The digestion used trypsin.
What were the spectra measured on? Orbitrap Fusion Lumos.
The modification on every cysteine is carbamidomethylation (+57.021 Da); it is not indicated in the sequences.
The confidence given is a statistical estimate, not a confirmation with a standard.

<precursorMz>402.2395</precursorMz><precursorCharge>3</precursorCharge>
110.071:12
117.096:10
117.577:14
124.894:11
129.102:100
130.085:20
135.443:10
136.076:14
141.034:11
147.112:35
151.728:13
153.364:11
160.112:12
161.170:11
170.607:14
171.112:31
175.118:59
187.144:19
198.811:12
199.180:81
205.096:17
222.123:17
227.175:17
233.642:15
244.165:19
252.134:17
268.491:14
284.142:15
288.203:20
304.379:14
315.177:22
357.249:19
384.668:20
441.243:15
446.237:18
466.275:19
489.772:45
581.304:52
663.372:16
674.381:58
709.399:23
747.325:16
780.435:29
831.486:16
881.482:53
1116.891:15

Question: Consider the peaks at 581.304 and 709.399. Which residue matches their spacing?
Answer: Peak-to-peak difference 128.095; matches lysine (K), residue mass 128.095.

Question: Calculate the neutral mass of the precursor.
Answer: By the relation M = (m/z − 1.00728) × 3, M is 1203.697 Da.

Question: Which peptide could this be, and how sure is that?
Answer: ILPTAKDYKR (0.99)

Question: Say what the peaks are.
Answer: 175.118 -> y1 | 466.275 -> y3 | 233.642 -> y3^2+ | 581.304 -> y4 | 709.399 -> y5 | 780.435 -> y6 | 881.482 -> y7 | 441.243 -> y7^2+ | 489.772 -> y8^2+ | 227.175 -> b2 | 199.180 -> a2 | 136.076 -> imm(Y)

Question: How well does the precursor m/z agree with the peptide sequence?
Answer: Since the calculated m/z is 402.2398, the error works out to -0.7 ppm.